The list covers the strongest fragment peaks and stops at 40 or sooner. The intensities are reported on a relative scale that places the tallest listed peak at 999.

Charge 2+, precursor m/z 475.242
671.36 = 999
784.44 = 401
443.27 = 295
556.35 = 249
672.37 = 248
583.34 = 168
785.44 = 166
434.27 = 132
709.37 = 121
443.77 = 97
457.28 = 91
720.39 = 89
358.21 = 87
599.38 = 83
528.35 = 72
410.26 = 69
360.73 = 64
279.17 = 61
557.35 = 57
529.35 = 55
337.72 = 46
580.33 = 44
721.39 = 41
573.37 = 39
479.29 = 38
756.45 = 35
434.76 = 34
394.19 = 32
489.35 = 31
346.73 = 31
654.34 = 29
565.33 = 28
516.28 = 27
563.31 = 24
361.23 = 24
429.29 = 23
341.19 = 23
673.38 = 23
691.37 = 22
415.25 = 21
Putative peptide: SNRVVDLM(ox)
How sure: 0.99
Competing matches: none
Calculated monoisotopic mass: 948.4699 Da | Intensity explained: 61% | Bonds covered: 5 of 7 | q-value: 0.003 | Protein's organism: Homo sapiens | Peptide ends: one end was not made by the enzyme | Residues the ladder does not order: S1-R3
Interpreted peaks: y2 (279.17); y3 (394.19); b3 (358.21); b4 (457.28); b5 (556.35); b6 (671.36); b7 (784.44); b3-NH3 (341.19); b6-NH3 (654.34); a4 (429.29); a5 (528.35); a7 (756.45); b5 iso1 (557.35); b6 iso1 (672.37); b7 iso1 (785.44)

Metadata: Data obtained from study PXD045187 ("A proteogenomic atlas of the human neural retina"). The material is from Homo sapiens. Retina homogenised, reduced/alkylated, in-solution digestion with trypsin, chymotrypsin or LysC+AspN; Evosep One C18 (30 samples/day), timsTOF Pro 2, positive mode dda-PASEF. Conditions of this sample: material: neural retina; clinical group: healthy (no visual impairment). Cleaved with chymotrypsin. Instrument of acquisition: timsTOF Pro 2. Fragment m/z values are accurate only to about 0.5.